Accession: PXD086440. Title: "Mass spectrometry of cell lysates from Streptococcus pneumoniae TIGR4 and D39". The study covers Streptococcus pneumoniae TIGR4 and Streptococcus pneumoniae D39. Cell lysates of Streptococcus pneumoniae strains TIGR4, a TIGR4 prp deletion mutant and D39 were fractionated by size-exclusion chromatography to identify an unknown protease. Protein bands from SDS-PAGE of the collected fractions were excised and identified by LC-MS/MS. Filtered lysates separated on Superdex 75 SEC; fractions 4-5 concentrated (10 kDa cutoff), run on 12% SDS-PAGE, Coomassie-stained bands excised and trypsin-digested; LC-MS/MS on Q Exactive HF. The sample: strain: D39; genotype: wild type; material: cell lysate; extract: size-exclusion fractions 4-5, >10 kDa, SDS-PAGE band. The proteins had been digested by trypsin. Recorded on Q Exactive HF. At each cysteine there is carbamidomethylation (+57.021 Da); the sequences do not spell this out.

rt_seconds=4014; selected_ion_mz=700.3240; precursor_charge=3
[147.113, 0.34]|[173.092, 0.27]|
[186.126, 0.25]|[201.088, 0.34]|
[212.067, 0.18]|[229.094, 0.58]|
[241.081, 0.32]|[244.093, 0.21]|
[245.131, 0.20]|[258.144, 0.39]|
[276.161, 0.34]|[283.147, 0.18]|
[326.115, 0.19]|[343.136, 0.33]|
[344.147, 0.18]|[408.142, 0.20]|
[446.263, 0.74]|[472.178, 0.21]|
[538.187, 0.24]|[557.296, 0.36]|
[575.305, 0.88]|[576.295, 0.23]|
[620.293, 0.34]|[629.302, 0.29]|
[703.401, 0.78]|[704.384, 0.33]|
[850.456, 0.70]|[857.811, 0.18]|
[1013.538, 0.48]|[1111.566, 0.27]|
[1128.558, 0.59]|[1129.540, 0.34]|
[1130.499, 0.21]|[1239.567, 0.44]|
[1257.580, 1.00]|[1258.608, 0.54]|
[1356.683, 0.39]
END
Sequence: AAEENNNVEDYFKEGLEK
How sure: high, 99%
Elemental formula: C90H135N23O35 | Matched intensity: 71% | Bond coverage: 9 of 17 | Protein: Pneumococcal surface protein A (pspA, A0A0H2ZMX6) | Protein positions: 280-297 | Stretches of unproven order: A1-N7, G15-E17
Fragment matches: {"147.113": "y(1)", "173.092": "internal AE-CO", "201.088": "internal AE", "229.094": "internal NN", "244.093": "internal EN", "258.144": "y(2)-H2O", "343.136": "internal NNN", "344.147": "internal VED", "408.142": "internal EDY", "446.263": "y(4)", "472.178": "internal ENNN", "557.296": "y(5)-H2O", "575.305": "y(5)", "620.293": "y(10)-H2O++", "629.302": "y(10)++", "703.401": "y(6)", "850.456": "y(7)", "1013.538": "y(8)", "1128.558": "y(9)", "1239.567": "y(10)-H2O", "1257.580": "y(10)", "1356.683": "y(11)"}